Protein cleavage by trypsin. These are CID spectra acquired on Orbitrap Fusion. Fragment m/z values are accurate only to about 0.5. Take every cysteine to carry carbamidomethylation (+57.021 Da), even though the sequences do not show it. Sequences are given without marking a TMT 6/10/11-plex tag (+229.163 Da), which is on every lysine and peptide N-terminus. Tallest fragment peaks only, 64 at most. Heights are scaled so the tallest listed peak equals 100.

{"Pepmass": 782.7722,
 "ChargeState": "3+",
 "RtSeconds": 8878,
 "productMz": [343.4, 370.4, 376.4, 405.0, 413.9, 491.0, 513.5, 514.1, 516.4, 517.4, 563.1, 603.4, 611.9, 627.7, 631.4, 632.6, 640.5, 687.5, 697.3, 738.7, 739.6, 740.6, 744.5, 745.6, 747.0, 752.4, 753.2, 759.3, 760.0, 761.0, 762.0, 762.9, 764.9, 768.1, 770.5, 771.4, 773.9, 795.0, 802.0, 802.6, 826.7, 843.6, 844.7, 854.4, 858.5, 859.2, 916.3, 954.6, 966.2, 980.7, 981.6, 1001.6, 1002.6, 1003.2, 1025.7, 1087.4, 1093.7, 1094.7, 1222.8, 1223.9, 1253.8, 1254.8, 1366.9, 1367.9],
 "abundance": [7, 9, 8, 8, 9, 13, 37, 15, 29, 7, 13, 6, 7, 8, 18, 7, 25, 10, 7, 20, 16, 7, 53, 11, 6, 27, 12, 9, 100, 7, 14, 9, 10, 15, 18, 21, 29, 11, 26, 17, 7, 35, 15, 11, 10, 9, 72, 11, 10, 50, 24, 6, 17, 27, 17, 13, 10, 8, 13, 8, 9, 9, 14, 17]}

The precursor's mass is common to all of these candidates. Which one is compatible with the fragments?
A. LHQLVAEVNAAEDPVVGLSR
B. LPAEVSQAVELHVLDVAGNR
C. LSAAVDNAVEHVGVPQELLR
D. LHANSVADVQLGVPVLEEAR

LPAEVSQAVELHVLDVAGNR, choice B.

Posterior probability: 99%
Explained peaks:
y5+	516.4
y6+	631.4
y7+	744.5
y8+	843.6
y9+	980.7
y9++	491.0
y10+	1093.7
y11+	1222.8
y11++	611.9
y13++	697.3
y16++	854.4
y19++	1002.6
b1+	343.4
b4+	640.5
b6+	826.7
b7+	954.6
b8+	1025.7
b8++	513.5
b10+	1253.8
b10++	627.7
b11+	1366.9
b13++	802.0
b14++	858.5
b15++	916.3
y5+ isotope	517.4
y6+ isotope	632.6
y7+ isotope	745.6
y8+ isotope	844.7
y9+ isotope	981.6
y10+ isotope	1094.7
y11+ isotope	1223.9
b10+ isotope	1254.8